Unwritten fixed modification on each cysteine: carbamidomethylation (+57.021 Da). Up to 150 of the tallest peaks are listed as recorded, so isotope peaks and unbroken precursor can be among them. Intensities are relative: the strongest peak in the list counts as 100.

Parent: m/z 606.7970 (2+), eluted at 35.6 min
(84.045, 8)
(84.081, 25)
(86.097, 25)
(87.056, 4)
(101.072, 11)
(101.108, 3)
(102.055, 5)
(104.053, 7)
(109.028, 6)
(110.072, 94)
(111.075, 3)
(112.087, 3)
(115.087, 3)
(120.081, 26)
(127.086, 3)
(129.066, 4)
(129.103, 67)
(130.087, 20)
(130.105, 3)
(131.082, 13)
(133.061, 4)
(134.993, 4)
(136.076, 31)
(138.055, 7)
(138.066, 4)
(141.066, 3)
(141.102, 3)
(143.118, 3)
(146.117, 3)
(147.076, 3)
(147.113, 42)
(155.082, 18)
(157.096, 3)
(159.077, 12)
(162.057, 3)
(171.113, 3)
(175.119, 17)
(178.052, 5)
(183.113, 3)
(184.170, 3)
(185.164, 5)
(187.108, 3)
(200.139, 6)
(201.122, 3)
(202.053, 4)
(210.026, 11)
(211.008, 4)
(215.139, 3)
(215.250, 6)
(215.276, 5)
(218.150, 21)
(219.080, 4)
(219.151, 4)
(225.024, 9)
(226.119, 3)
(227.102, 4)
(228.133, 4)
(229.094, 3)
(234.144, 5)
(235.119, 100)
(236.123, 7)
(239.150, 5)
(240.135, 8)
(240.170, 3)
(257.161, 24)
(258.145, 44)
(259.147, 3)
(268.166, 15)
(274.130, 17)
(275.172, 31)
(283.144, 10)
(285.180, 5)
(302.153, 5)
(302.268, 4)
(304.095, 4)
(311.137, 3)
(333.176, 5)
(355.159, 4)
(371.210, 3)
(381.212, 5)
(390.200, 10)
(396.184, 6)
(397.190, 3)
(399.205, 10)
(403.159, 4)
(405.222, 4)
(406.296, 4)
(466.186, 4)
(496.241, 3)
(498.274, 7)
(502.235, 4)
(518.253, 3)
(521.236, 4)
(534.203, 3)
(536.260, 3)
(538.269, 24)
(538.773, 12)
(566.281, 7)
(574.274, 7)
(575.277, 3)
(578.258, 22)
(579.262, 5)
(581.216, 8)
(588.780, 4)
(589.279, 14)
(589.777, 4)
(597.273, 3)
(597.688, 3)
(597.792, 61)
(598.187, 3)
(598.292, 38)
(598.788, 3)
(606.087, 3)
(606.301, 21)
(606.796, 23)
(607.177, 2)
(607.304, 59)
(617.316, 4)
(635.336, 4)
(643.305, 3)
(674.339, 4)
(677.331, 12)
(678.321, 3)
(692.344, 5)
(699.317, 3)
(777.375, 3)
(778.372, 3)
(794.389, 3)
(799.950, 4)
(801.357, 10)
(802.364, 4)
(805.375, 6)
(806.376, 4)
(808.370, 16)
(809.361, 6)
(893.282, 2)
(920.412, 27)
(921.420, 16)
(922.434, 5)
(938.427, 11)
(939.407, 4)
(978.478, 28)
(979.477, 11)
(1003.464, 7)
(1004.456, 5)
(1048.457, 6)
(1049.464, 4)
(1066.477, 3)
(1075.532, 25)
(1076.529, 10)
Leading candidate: HPGIMVGMDQK - high, 99%
Modified residues: none | Mass error: +0.3 ppm | Matched intensity: 64% | Cleavages seen: 9 of 10 | Observed mass: 1211.579 Da | Order not shown by the fragments: G3-I4
Identified fragments: 235.119 b2, 110.072 H immonium, 129.103 y1-H2O, 597.792 parent-H2O^2, 258.145 y2-NH3, 147.113 y1, 598.292 parent-H2O^2+i, 275.172 y2, 978.478 y9, 920.412 b9-H2O, 84.081 K-NH3 immonium, 1075.532 y10, 86.097 L/I immonium, 538.269 y10^2, 257.161 y2-H2O, 606.796 parent^2, 578.258 y5, 130.087 y1-NH3, 155.082 internal PG, 274.130 b3-H2O, 921.420 b9-H2O+i, 808.370 y7, 268.166 internal PGI, 538.773 y10^2+i, 677.331 y6, 979.477 y9+i, 938.427 b9, 101.072 Q immonium, 1076.529 y10+i, 390.200 y3, 399.205 internal PGIM, 84.045 Q-NH3 immonium, 236.123 b2+i, 498.274 internal PGIMV, 104.053 M immonium, 805.375 b8-H2O, 1048.457 b10-H2O, 579.262 y5+i, 302.153 internal GIM, 304.095 internal GMD, 617.316 b6-H2O, 674.339 b7-H2O, 806.376 b8-H2O+i, 1049.464 b10-H2O+i, 405.222 b4, 635.336 b6, 521.236 y4, 130.105 y1-H2O+i, 1066.477 b10, 171.113 internal GI, 598.788 parent-H2O^2+2i, 127.086 internal PG-CO, 111.075 H immonium+i, 536.260 b5, 518.253 b5-H2O, 157.096 internal VG, 143.118 internal GI-CO, 101.108 K immonium, 259.147 y2-NH3+i

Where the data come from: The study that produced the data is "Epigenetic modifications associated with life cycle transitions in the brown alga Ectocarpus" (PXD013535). Organism of origin: Ectocarpus siliculosus. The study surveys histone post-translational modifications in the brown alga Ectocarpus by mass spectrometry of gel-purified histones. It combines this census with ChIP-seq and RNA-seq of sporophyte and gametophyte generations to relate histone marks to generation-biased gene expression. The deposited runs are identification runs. Conditions of this sample: strain: Ec32; material: histones from isolated nuclei; extract: acid-extracted histones, SDS-PAGE gel band, protease digest. Proteolytic enzyme: trypsin. The measurements used Q Exactive HF-X as the mass spectrometer and HCD for fragmentation.